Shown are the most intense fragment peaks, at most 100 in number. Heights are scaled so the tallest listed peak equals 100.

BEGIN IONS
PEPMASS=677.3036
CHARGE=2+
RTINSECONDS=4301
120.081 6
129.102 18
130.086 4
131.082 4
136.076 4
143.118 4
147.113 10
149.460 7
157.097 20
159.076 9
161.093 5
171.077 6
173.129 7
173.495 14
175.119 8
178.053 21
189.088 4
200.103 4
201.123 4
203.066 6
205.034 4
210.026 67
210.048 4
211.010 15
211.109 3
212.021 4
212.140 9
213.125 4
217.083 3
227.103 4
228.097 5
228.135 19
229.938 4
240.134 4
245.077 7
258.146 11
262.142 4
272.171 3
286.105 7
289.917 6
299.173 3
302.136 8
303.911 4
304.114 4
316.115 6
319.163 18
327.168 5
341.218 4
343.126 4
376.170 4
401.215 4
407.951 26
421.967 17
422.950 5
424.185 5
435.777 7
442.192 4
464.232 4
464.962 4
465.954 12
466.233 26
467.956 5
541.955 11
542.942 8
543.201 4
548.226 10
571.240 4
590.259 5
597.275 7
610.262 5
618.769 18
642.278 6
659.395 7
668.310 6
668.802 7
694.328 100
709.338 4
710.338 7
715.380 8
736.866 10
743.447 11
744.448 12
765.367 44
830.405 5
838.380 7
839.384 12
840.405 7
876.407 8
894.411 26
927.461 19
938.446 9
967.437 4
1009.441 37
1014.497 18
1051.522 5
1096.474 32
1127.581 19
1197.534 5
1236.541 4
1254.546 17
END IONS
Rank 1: VGTSDEAPMFGDK (near certain)
Mods: none; Precursor error: +0.6 ppm; Cleavages seen: 12 of 12; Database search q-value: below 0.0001; Source protein: Peptidyl-prolyl cis-trans isomerase FKBP5 (Fkbp5, Q64378); Protein positions: 40-52; Taxon: Mus musculus; Observed mass: 1352.593 Da; Residues whose order the peaks leave open: none
Peak annotations: immonium F at 120.081 | a2 at 129.102 | y1-NH3 at 130.086 | internal GT-CO at 131.082 | y1 at 147.113 | b2 at 157.097 | internal GT at 159.076 | internal TS-CO at 161.093 | internal TS-H2O at 171.077 | internal TS at 189.088 | internal SD at 203.066 | internal DE-CO at 217.083 | b3-H2O at 240.134 | internal DE at 245.077 | b3 at 258.146 | y2 at 262.142 | internal TSD-H2O at 286.105 | y3-NH3 at 302.136 | internal TSD at 304.114 | internal DEA at 316.115 | y3 at 319.163 | b4-H2O at 327.168 | internal PMF at 376.170 | b5-H2O at 442.192 | y4 at 466.233 | internal PMFGD at 548.226 | b6-H2O at 571.240 | y11-H2O++ at 590.259 | y5 at 597.275 | y12-H2O++ at 618.769 | b7-H2O at 642.278 | prec-H2O++ at 668.310 | prec-NH3++ at 668.802 | y6 at 694.328 | y7 at 765.367 | y8-H2O at 876.407 | y8 at 894.411 | y9 at 1009.441 | y10 at 1096.474 | y11 at 1197.534 | y12-H2O at 1236.541 | y12 at 1254.546
Probable second peptide in the scan: VQISPDSGGLPER/2 at m/z 677.85, with y1 at 175.119 | b2 at 228.135 | b3 at 341.218 | y3 at 401.215 | y7 at 715.380 | y8 at 830.405 | y9 at 927.461 | y10 at 1014.497 | y11 at 1127.581

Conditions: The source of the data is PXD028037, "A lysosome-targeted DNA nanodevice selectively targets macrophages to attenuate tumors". Sample: Mus musculus. Proteins were proteolysed with trypsin. The instrument was Orbitrap Fusion Lumos, and the fragmentation method was HCD.